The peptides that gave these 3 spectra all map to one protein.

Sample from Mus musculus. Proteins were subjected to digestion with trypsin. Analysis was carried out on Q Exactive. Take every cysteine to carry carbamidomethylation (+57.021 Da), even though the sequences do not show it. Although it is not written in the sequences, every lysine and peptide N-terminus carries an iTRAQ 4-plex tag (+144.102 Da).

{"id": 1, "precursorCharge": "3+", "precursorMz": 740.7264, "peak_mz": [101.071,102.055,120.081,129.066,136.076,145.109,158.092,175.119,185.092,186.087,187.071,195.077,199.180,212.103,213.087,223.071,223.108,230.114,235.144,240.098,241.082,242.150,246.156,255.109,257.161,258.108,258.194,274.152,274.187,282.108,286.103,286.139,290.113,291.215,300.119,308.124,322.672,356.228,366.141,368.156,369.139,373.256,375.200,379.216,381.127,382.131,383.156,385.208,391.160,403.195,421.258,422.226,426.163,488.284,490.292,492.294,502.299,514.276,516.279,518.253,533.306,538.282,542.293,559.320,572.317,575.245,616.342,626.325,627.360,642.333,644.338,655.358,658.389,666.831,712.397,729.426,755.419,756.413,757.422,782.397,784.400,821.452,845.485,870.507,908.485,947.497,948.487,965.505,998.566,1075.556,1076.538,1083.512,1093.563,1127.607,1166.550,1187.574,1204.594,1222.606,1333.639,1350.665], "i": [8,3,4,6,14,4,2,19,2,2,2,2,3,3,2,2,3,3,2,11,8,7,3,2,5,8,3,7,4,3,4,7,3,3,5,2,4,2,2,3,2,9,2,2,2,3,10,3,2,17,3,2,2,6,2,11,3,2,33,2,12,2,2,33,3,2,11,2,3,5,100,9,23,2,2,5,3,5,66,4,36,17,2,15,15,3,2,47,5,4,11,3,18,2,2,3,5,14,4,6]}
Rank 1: EELQLLQEQGSYVGEVVR
Confidence in the match: 99%
Ions assigned:
mz,ion
101.071,imm(Q)
102.055,imm(E)
136.076,imm(Y)
145.109,cleaved tag
158.092,y1-NH3
175.119,y1
186.087,internal-QG
187.071,internal-GE
230.114,internal-QE-CO
240.098,internal-QE-H2O
242.150,internal-LQ
246.156,a1
257.161,y2-NH3
258.108,internal-QE
274.152,b1
274.187,y2
286.139,internal-VGE
290.113,internal-GSY-H2O
308.124,internal-GSY
356.228,y3-NH3
373.256,y3
375.200,a2
385.208,internal-VGEV
403.195,b2
488.284,a3
502.299,y4
516.279,b3
538.282,y10-H2O++
542.293,y5-NH3
559.320,y5
616.342,a4
626.325,b4-H2O
644.338,b4
658.389,y6
666.831,y12-H2O++
729.426,a5
757.422,b5
821.452,y7
870.507,b6
908.485,y8
947.497,y9-H2O
948.487,y9-NH3
965.505,y9
998.566,b7
1075.556,y10-H2O
1076.538,y10-NH3
1093.563,y10
1127.607,b8
1204.594,y11-H2O
1222.606,y11
1333.639,y12-NH3
1350.665,y12

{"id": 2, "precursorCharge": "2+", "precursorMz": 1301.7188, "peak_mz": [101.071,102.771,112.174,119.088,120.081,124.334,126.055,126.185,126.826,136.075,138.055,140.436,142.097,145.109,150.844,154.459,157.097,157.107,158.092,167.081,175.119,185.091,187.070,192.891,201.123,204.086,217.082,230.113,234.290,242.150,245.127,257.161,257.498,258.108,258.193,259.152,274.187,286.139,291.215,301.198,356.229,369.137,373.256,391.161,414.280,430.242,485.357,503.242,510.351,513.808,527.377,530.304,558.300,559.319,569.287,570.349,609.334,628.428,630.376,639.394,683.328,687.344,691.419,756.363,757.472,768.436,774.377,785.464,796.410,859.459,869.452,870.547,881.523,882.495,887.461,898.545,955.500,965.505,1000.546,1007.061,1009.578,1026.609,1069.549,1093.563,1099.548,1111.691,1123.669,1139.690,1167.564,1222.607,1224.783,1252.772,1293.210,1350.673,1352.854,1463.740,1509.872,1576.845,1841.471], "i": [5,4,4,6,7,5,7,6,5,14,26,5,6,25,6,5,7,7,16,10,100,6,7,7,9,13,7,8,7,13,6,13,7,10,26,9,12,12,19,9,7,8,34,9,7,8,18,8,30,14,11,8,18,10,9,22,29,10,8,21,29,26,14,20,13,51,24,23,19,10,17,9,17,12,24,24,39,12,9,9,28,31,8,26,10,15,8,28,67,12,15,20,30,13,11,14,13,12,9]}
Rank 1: LLREELQLLQEQGSYVGEVVR
Confidence in the match: 99%
Ions assigned:
mz,ion
101.071,imm(Q)
136.075,imm(Y)
145.109,cleaved tag
157.097,internal-VG
157.107,y1-H2O
158.092,y1-NH3
175.119,y1
187.070,internal-GE
230.113,internal-QE-CO
242.150,internal-LQ
257.161,y2-NH3
258.108,internal-QE
258.193,b1
274.187,y2
286.139,internal-VGE
356.229,y3-NH3
373.256,y3
510.351,b3-NH3
527.377,b3
559.319,y5
639.394,b4-NH3
757.472,a5
768.436,b5-NH3
785.464,b5
870.547,a6
881.523,b6-NH3
882.495,b14-H2O++
898.545,b6
965.505,y9
1009.578,b7-NH3
1026.609,b7
1093.563,y10
1111.691,a8
1139.690,b8
1222.607,y11
1224.783,a9
1252.772,b9
1293.210,precursor-NH3++
1350.673,y12
1463.740,y13
1509.872,b11
1576.845,y14

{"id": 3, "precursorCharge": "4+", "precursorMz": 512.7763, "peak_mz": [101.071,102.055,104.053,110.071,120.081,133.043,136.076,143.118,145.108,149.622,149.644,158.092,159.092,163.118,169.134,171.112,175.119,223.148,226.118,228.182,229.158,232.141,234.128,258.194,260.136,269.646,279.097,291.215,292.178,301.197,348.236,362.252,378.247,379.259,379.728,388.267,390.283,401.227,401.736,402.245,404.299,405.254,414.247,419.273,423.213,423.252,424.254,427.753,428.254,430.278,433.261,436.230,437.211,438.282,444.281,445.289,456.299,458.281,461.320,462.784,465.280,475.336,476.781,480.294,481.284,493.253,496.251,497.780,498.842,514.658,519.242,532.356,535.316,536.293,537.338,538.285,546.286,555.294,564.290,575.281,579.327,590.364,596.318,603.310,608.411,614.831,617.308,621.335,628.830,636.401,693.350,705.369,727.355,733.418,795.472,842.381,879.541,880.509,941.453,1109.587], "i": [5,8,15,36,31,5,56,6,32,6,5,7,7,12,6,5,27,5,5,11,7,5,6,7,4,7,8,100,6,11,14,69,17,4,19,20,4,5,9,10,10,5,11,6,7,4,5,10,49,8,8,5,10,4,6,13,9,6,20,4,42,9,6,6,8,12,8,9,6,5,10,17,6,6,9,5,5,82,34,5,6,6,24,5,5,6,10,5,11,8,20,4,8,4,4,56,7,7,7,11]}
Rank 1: RVHVTQEDFEMAVAK
Confidence in the match: 99%
Ions assigned:
mz,ion
101.071,imm(Q)
102.055,imm(E)
104.053,imm(M)
110.071,imm(H)
120.081,imm(F)
145.108,cleaved tag
291.215,y1
362.252,y2
424.254,b6-H2O++
433.261,b6++
461.320,y3
497.780,b7++
532.356,y4
537.338,b3
546.286,b8-H2O++
555.294,b8++
608.411,a4
628.830,b9++
636.401,b4
693.350,b10++
1109.587,b8

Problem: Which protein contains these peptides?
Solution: 26S proteasome regulatory subunit 8 (Psmc5, P62196).

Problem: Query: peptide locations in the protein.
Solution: LLREELQLLQEQGSYVGEVVR (58-78), EELQLLQEQGSYVGEVVR (61-78), RVHVTQEDFEMAVAK (375-389).

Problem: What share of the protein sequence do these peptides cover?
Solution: Coverage 9% (36/406 residues).